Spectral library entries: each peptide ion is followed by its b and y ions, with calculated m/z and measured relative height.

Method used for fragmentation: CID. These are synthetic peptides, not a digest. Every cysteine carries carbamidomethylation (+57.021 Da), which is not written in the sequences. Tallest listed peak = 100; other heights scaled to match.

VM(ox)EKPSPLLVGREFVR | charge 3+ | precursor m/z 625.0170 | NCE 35
175.119 1 y1
211.132 1 y3^2
247.111 5 b2
274.187 1 y2
301.154 1 b5^2
344.670 1 b6^2
376.154 5 b3
382.214 1 y6^2
393.197 1 b7^2
421.256 3 y3
431.748 1 y7^2
449.739 1 b8^2
488.290 1 y8^2
504.249 1 b4
506.281 1 b9^2
544.832 1 y9^2
550.298 2 y4
555.815 1 b10^2
584.326 2 b11^2
601.301 1 b5
636.875 2 y11^2
662.376 1 b12^2
688.333 1 b6
706.399 1 y5
726.898 4 b13^2
749.449 40 y13^2
763.421 1 y6
785.386 1 b7
800.432 2 b14^2
813.970 100 y14^2
849.966 6 b15^2
862.489 1 y7
887.488 2 y15^2
898.470 1 b8
975.573 1 y8
1011.554 1 b9
1088.657 1 y9
1110.623 1 b10
1167.644 1 b11
1185.710 1 y10
1272.742 1 y11
1323.745 1 b12
1369.795 1 y12
1452.788 1 b13

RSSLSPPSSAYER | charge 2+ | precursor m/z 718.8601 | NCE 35
244.140 13 b2
304.162 5 y2
331.172 7 b3
363.201 8 b7^2
405.193 7 y7^2
444.257 17 b4
450.233 9 b9^2
453.719 9 y8^2
467.225 15 y3
485.751 14 b10^2
497.235 5 y9^2
531.289 61 b5
538.262 12 y4
567.283 9 b11^2
597.293 62 y11^2
625.294 16 y5
628.341 15 b6
640.810 10 y12^2
712.326 5 y6
725.394 4 b7
809.379 13 y7
812.426 12 b8
899.458 14 b9
906.432 78 y8
970.495 54 b10
993.464 33 y9
1106.548 24 y10
1133.559 27 b11
1193.580 46 y11
1262.601 100 b12
1280.612 43 y12

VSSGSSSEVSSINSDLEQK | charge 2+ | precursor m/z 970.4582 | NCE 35
275.171 1 y2
331.161 1 b4
404.214 6 y3
418.193 1 b5
505.225 2 b6
517.262 12 y9^2
517.298 12 y4
592.257 2 b7
610.312 1 y11^2
632.325 9 y5
718.349 1 y13^2
719.357 19 y6
721.300 15 b8
761.865 1 y14^2
805.381 3 y15^2
820.368 22 b9
833.400 70 y7
877.408 19 y17^2
907.400 10 b10
920.924 3 y18^2
946.484 19 y8
994.432 3 b11
1033.516 45 y9
1107.516 9 b12
1120.548 100 y10
1219.616 35 y11
1221.559 16 b13
1308.591 2 b14
1348.659 12 y12
1423.618 5 b15
1435.691 13 y13
1522.723 6 y14
1536.702 4 b16
1609.755 2 y15
1665.745 5 b17
1666.777 5 y16
1793.804 3 b18
1840.841 1 y18

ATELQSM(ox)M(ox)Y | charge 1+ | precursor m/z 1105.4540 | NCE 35
329.117 16 y2
415.219 6 b4
476.152 38 y3
543.277 13 b5
563.184 100 y4
630.309 12 b6
691.243 48 y5
777.345 43 b7
804.327 82 y6
924.380 88 b8
933.369 31 y7
1034.417 3 y8

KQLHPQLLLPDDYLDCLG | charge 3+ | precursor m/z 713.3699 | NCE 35
254.156 1 b4^2
257.161 1 b2
349.154 3 y3
366.711 1 b6^2
370.245 1 b3
423.253 4 b7^2
464.181 4 y4
479.795 19 b8^2
507.304 3 b4
536.337 86 b9^2
577.265 3 y5
584.864 4 b10^2
604.357 3 b5
642.377 6 b11^2
699.891 8 b12^2
732.415 1 b6
740.328 2 y6
781.422 37 b13^2
837.964 35 b14^2
845.499 1 b7
855.355 1 y7
895.478 29 b15^2
941.474 1 y16^2
958.583 3 b8
970.382 1 y8
975.493 100 b16^2
1005.504 1 y17^2
1032.035 1 b17^2
1067.435 43 y9
1071.667 2 b9
1168.720 1 b10
1180.519 6 y10
1283.747 1 b11
1293.603 1 y11
1398.774 1 b12
1406.687 1 y12

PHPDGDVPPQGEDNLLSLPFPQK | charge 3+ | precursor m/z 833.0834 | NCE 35
235.119 1 b2
260.150 1 y4^2
275.171 1 y2
310.127 2 b6^2
332.172 1 b3
359.661 3 b7^2
365.218 2 y6^2
372.224 18 y3
408.188 2 b8^2
408.734 2 y7^2
447.199 5 b4
465.276 3 y8^2
504.220 2 b5
519.293 6 y4
520.743 9 b10^2
521.818 1 y9^2
549.254 5 b11^2
578.840 7 y10^2
613.775 24 b12^2
616.345 53 y5
619.247 9 b6
636.353 13 y11^2
671.289 26 b13^2
700.875 16 y12^2
718.315 73 b7
728.310 18 b14^2
729.385 25 y13^2
729.429 25 y6
784.852 47 b15^2
793.415 7 y14^2
815.368 71 b8
816.461 51 y7
841.394 8 b16^2
841.941 8 y15^2
884.910 26 b17^2
890.467 93 y16^2
912.421 8 b9
929.545 43 y8
940.002 8 y17^2
941.453 37 b18^2
989.979 4 b19^2
997.515 100 y18^2
1040.480 9 b10
1042.630 24 y9
1063.513 38 b20^2
1083.539 7 y20^2
1097.501 6 b11
1112.039 14 b21^2
1132.066 9 y21^2
1156.672 22 y10
1176.069 13 b22^2
1200.595 3 y22^2
1226.544 7 b12
1271.699 8 y11
1341.571 3 b13
1400.742 2 y12
1455.614 2 b14
1457.763 4 y13
1568.698 1 b15
1682.875 1 y15

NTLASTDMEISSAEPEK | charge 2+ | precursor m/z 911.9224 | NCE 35
276.155 1 y2
329.182 11 b3
373.208 77 y3
400.219 16 b4
487.251 4 b5
495.243 1 y9^2
502.251 33 y4
560.763 1 y10^2
573.288 14 y5
588.299 2 b6
618.277 1 y11^2
660.320 54 y6
668.800 2 y12^2
703.326 11 b7
712.316 2 y13^2
747.352 97 y7
804.377 27 y15^2
834.366 6 b8
854.901 3 y16^2
860.436 45 y8
963.409 16 b9
989.479 36 y9
1076.493 36 b10
1120.519 36 y10
1163.525 26 b11
1235.546 48 y11
1250.557 5 b12
1321.594 21 b13
1336.594 35 y12
1423.626 80 y13
1450.637 100 b14
1494.663 50 y14
1547.689 1 b15
1607.747 9 y15
1676.732 5 b16

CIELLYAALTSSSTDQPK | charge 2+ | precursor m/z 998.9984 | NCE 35
372.224 10 y3
403.165 4 b3
487.251 11 y4
516.249 9 b4
532.267 4 y10^2
588.299 21 y5
603.304 1 y12^2
629.333 11 b5
675.331 48 y6
741.378 3 y14^2
762.363 74 y7
792.396 14 b6
849.395 100 y8
862.441 5 y16^2
863.433 37 b7
934.470 52 b8
950.443 90 y9
1047.554 64 b9
1063.527 45 y10
1134.564 39 y11
1148.602 76 b10
1205.601 28 y12
1235.634 9 b11
1322.666 7 b12
1368.664 31 y13
1409.698 3 b13
1481.748 5 y14
1510.746 2 b14
1594.832 1 y15
1625.773 16 b15
1723.875 3 y16
1753.831 31 b16
1850.884 2 b17

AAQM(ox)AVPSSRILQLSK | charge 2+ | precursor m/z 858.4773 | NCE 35
271.140 1 b3
347.229 4 y3
418.175 2 b4
475.287 3 y4
489.213 7 b5
508.253 1 b10^2
516.314 1 y9^2
564.795 3 b11^2
564.840 3 y10^2
588.281 14 b6
588.372 14 y5
614.375 3 y11^2
621.337 2 b12^2
649.893 2 y12^2
685.334 8 b7
685.366 8 b13^2
701.456 3 y6
723.411 4 y13^2
741.909 8 b14^2
772.366 1 b8
785.424 6 b15^2
787.440 7 y14^2
822.959 5 y15^2
859.398 1 b9
944.589 3 y8
1015.499 2 b10
1031.621 3 y9
1128.583 100 b11
1128.674 100 y10
1227.742 8 y11
1241.667 14 b12
1298.779 4 y12
1369.726 11 b13
1445.814 1 y13
1482.810 10 b14
1569.842 3 b15
1573.873 1 y14

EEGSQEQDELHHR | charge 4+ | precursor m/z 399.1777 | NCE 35
175.119 2 y1
188.112 1 y4^3
225.122 2 y3^2
231.126 1 y5^3
259.092 1 b2
281.664 4 y4^2
312.155 19 y7^3
312.178 19 y2
316.114 1 b3
346.185 3 y5^2
355.169 13 y8^3
403.146 1 b4
403.699 28 y6^2
426.866 7 y10^3
445.873 100 y11^3
449.237 2 y3
467.728 93 y7^2
473.864 1 b12^3
488.887 1 y12^3
531.205 7 b5
532.249 60 y8^2
562.321 1 y4
596.279 2 y9^2
639.795 1 y10^2
660.247 3 b6
668.305 1 y11^2
691.363 1 y5
710.292 1 b12^2
788.306 1 b7
903.333 1 b8

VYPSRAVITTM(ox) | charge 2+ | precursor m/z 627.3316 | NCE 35
263.139 6 b2
267.101 8 y2
302.166 1 b5^2
360.192 1 b3
368.149 18 y3
387.219 1 b7^2
447.224 1 b4
481.233 18 y4
494.285 3 b9^2
496.266 100 y9^2
544.809 11 b10^2
577.797 5 y10^2
580.301 3 y5
603.325 4 b5
651.338 1 y6
674.362 3 b6
773.430 25 b7
807.439 1 y7
886.515 40 b8
894.471 1 y8
987.562 7 b9
991.524 18 y9
1088.610 10 b10

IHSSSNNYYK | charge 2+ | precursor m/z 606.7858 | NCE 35
251.150 39 b2
310.176 3 y2
338.182 5 b3
351.166 1 y5^2
370.670 1 b7^2
425.214 1 b4
438.198 1 y7^2
452.201 1 b8^2
473.239 1 y3
481.714 1 y8^2
512.246 1 b5
533.733 1 b9^2
550.244 55 y9^2
587.282 1 y4
626.289 1 b6
701.325 2 y5
740.332 1 b7
788.357 5 y6
875.389 20 y7
903.396 5 b8
962.421 100 y8
1066.459 5 b9
1099.480 1 y9

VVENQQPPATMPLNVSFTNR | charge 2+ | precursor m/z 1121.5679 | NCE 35
328.187 1 b3
390.210 2 y3
442.230 1 b4
537.278 3 y4
570.288 3 b5
624.310 13 y5
698.347 18 b6
723.378 4 y6
724.372 1 y13^2
772.898 15 y14^2
795.400 2 b7
836.927 1 y15^2
837.421 6 y7
892.452 1 b8
900.957 2 y16^2
950.505 1 y8
963.489 3 b9
1047.558 53 y9
1064.537 5 b10
1072.034 1 y19^2
1178.599 25 y10
1195.578 15 b11
1279.646 11 y11
1292.630 1 b12
1350.683 2 y12
1405.714 2 b13
1447.736 6 y13
1519.757 2 b14
1544.789 100 y14
1618.826 7 b15
1672.848 5 y15
1705.858 2 b16
1800.906 1 y16
1852.926 2 b17
1914.949 1 y17
1953.974 1 b18

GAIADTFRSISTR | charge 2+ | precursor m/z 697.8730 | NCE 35
242.150 3 b3
276.167 1 y2
313.187 1 b4
360.212 1 y6^2
363.199 5 y3
428.214 1 b5
433.746 3 y7^2
460.235 1 b9^2
476.283 5 y4
484.270 100 y8^2
529.262 1 b6
541.783 4 y9^2
560.293 1 b11^2
563.315 16 y5
577.302 3 y10^2
610.817 1 b12^2
633.844 4 y11^2
669.362 4 y12^2
676.330 24 b7
719.416 1 y6
832.431 7 b8
866.484 1 y7
919.463 3 b9
967.532 1 y8
1032.547 7 b10
1082.559 1 y9
1119.579 5 b11
1153.596 1 y10
1220.627 6 b12
1266.680 1 y11
1337.717 1 y12